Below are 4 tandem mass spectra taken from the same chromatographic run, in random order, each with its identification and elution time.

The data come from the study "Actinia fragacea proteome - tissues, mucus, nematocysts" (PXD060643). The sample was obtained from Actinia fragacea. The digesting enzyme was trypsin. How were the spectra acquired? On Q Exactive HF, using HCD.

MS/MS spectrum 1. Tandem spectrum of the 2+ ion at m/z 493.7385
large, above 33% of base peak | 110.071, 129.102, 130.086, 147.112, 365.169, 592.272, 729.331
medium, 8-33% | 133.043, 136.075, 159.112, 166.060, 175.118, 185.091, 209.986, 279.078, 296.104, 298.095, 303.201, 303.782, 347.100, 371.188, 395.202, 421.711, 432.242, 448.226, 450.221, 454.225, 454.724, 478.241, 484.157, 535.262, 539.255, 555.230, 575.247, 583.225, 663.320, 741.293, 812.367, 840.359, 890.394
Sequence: SGIHC[Carbamidomethyl]EGVK
Estimated confidence: almost certain
Ion assignments: immonium H 110.071, y1-H2O 129.102, y1-NH3 130.086, immonium C(cam) 133.043, y1 147.112, int HC[Carbamidomethyl] 298.095, y3 303.201, int C[Carbamidomethyl]EG 347.100, y6(2+) 365.169, b4 395.202, y7(2+) 421.711, y4 432.242, y8(2+) 450.221, int HC[Carbamidomethyl]EG 484.157, b5 555.230, y5-NH3 575.247, y5 592.272, y6 729.331, b7 741.293, a8 812.367, b8 840.359
RT (min): 12.7

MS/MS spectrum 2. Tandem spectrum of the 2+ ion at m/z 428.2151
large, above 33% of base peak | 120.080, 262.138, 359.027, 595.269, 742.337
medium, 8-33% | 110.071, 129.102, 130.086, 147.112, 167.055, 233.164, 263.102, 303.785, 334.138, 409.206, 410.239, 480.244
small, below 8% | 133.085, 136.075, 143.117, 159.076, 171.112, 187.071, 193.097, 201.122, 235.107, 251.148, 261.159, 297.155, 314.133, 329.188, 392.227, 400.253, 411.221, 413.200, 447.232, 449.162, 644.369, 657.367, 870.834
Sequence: IFDAFDK
Estimated confidence: almost certain
Ion assignments: immonium F 120.080, y1-H2O 129.102, y1-NH3 130.086, y1 147.112, int DA-CO 159.076, int DA 187.071, a2 233.164, int FD-CO 235.107, b2 261.159, y2 262.138, int FD 263.102, int FDA 334.138, y3 409.206, int DAFD 449.162, y4 480.244, y5 595.269, y6 742.337
RT (min): 39.0

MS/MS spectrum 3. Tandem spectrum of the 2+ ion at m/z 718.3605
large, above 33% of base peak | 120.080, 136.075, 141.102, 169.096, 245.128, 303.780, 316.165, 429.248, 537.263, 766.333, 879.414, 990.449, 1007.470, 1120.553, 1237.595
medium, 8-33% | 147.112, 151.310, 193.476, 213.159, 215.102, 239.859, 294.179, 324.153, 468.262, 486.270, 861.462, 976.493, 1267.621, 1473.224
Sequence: APFLQIGGN[Deamidated]NEFK
Estimated confidence: highly likely
Ion assignments: immonium F 120.080, a2 141.102, y1 147.112, b2 169.096, int PF 245.128, y2 294.179, b3 316.165, b4 429.248, int PFLQ 486.270, y4 537.263, y7 766.333, y8 879.414, y9-NH3 990.449, y9 1007.470, y10 1120.553, y11 1267.621
RT (min): 57.2

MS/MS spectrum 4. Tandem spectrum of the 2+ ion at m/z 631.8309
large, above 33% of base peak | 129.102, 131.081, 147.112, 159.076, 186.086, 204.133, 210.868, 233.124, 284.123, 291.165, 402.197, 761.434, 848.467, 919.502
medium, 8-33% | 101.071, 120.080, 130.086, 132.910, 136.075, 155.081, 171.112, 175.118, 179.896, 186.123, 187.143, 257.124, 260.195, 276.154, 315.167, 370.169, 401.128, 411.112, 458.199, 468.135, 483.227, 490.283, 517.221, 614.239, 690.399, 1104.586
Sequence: SAGQASATVTIEK
Estimated confidence: almost certain
Ion assignments: immonium Q 101.071, y1-H2O 129.102, y1-NH3 130.086, a2 131.081, y1 147.112, b2 159.076, int AGQ 257.124, y2 276.154, y4 490.283, y6 690.399, y7 761.434, y8 848.467, y9 919.502, y11 1104.586
RT (min): 19.4